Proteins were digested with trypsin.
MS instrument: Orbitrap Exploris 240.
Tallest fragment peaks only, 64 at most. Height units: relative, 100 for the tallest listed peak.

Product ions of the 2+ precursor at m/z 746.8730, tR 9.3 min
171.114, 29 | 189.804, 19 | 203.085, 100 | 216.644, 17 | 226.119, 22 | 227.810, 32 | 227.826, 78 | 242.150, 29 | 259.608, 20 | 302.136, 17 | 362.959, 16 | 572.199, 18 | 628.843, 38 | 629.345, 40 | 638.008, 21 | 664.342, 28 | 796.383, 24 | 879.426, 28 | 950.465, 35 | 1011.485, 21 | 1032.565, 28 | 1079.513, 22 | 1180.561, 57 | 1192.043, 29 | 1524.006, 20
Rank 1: AVAATEANTAAFEAR (99%)
Mods: none
Formula: C63H101N19O23
Mass error: -0.2 ppm
Explained intensity: 31%
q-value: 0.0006
Assigned peaks:
- y6, 664.342
- y8, 879.426
- y9, 950.465
- y10, 1079.513
- y11, 1180.561
- b2, 171.114
- b3, 242.150
- internal ATE, 302.136